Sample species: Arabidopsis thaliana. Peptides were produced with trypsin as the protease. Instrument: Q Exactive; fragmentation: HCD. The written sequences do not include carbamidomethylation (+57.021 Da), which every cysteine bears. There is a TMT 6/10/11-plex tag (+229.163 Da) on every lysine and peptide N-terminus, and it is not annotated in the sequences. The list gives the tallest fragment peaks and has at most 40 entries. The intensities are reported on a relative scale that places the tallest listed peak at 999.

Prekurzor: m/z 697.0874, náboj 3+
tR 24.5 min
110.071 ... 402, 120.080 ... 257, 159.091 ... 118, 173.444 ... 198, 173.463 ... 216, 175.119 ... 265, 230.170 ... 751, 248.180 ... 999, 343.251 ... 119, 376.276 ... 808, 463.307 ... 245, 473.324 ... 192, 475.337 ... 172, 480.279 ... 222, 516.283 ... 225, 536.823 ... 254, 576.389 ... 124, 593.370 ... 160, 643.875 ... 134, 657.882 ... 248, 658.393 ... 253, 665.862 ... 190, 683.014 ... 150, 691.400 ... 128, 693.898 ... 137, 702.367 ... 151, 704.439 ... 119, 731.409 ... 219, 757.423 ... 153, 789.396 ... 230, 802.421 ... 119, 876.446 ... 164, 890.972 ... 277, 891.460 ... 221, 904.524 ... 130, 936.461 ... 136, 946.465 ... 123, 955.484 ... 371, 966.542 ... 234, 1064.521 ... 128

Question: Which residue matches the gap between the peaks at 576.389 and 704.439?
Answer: The match is glutamine (Q): gap 128.050, residue mass 128.059.

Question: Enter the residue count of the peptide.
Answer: Its length is 12 residues.

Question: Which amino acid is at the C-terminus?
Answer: Lysine [K].

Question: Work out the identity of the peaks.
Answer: 230.170 [whole tag]; 376.276 [y1]; 463.307 [y2]; 480.279 [b4^2]; 536.823 [b5^2]; 576.389 [y3]; 593.370 [b6^2]; 657.882 [b7^2]; 691.400 [prec-NH3^3]; 704.439 [y4]; 757.423 [b9^2]; 904.524 [y6]

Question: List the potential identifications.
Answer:
  DKQEILEAQLSK, very strong

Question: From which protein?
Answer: (thale cress) hypothetical protein (AT9943_LOCUS9821, A0A7G2EET5), residues 262 to 273 (other genes whose proteins hold it: 5).

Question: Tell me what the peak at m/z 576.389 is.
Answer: It is y3 at m/z 576.389: the last 3 residues (LSK), charge 1+.

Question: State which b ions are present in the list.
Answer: b4, b5, b6, b7 and b9.

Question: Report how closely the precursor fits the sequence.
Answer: The calculated value is m/z 697.0872, and the resulting error is +0.2 ppm.